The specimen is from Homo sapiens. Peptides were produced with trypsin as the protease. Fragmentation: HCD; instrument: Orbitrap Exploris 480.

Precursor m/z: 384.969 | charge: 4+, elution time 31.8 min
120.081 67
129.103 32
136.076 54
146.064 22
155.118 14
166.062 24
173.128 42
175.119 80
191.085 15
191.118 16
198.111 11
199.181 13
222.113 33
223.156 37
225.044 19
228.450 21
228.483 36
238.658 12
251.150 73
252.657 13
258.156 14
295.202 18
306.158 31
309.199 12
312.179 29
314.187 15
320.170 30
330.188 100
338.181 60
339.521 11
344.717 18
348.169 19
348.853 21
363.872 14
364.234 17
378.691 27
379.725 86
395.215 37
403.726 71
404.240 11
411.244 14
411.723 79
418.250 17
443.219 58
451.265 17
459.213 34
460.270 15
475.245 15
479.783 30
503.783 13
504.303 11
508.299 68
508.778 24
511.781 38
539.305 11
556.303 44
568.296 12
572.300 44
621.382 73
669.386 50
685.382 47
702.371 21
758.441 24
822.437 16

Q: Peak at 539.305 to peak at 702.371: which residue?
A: For a gap of 163.066, the match is tyrosine (Y), with residue mass 163.063.

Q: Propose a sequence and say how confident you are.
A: LLRPHAFYQVHR
Assignment confidence: confident, 99%
Also possible: n/a

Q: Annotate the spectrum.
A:
- 175.12: y1
- 120.08: Imm-F
- 136.08: Imm-Y
- 312.18: y2
- 702.37: y5
- 344.72: b6++
- 418.25: b7++
- 411.24: y3
- 199.18: a2
- 309.20: b5++
- 539.31: y4
Probable second peptide in the scan: MSIHLIHM(ox)R (3+), giving y3 459.21, y4 572.30, y5 685.38, y6 822.44